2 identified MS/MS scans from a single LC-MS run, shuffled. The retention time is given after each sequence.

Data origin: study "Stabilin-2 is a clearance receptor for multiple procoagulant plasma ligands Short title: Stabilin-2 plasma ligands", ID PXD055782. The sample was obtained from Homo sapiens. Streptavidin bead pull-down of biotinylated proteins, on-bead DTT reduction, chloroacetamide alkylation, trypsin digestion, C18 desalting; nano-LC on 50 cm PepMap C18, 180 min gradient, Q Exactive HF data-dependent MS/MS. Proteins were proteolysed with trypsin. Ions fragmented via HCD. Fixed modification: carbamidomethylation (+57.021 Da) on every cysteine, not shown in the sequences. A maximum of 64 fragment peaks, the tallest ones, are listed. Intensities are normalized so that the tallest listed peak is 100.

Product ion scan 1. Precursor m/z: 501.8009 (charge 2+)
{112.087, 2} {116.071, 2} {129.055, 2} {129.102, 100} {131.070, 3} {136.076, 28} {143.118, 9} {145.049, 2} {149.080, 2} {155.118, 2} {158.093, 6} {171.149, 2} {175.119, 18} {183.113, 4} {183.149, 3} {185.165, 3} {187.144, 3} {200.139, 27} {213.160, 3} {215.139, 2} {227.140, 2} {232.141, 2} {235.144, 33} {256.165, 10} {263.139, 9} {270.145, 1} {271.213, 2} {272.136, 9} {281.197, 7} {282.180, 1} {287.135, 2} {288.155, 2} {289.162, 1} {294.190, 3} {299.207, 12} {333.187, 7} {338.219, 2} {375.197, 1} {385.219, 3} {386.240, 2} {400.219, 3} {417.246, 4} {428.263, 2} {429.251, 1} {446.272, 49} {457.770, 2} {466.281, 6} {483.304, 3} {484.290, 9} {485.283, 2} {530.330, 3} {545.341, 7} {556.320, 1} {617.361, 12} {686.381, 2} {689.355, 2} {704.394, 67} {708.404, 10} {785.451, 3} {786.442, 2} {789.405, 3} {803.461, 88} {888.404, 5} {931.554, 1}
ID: AKVSSLIER [high, 99%]
Peak annotations: 803.461 -> y7 | 704.394 -> y6 | 200.139 -> b2 | 175.119 -> y1 | 617.361 -> y5 | 299.207 -> b3 | 281.197 -> b3-H2O | 466.281 -> y8^2 | 158.093 -> y1-NH3 | 183.113 -> b2-NH3 | 417.246 -> y3 | 530.330 -> y4 | 785.451 -> y7-H2O | 400.219 -> y3-NH3 | 686.381 -> y6-H2O | 786.442 -> y7-NH3 | 287.135 -> y2-NH3 | 386.240 -> b4 | 112.087 -> imm. R-NH3 | 271.213 -> a3 | 288.155 -> int. SSL | 457.770 -> y8-NH3^2 | 282.180 -> b3-NH3 | 931.554 -> y8 | 270.145 -> int. SSL-H2O
RT: 27.5 min

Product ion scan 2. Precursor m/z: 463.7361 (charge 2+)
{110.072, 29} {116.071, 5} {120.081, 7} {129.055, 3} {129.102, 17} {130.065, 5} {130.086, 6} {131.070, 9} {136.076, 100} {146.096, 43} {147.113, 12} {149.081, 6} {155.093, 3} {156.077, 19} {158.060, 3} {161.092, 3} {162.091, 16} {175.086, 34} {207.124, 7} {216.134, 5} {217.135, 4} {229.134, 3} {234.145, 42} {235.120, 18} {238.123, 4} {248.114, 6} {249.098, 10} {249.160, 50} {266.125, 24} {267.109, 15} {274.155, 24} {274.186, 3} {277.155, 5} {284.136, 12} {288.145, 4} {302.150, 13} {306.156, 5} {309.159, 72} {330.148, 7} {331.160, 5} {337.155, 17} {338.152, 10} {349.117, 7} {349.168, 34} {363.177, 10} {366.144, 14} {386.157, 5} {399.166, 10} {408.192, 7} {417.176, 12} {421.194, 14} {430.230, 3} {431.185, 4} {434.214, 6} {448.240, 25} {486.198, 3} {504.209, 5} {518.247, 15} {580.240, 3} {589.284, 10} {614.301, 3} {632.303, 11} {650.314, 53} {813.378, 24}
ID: LYW(ox)VDSK [fairly high, 90%]
Peak annotations: 136.076 -> imm. Y | 650.314 -> y5 | 249.160 -> a2 | 234.145 -> y2 | 349.168 -> y3 | 448.240 -> y4 | 813.378 -> y6 | 129.102 -> y1-H2O | 417.176 -> int. W(ox)VD | 147.113 -> y1 | 632.303 -> y5-H2O | 130.086 -> y1-NH3 | 504.209 -> int. W(ox)VDS | 216.134 -> y2-H2O | 331.160 -> y3-H2O | 277.155 -> b2 | 430.230 -> y4-H2O | 580.240 -> int. YW(ox)VD
RT: 35.9 min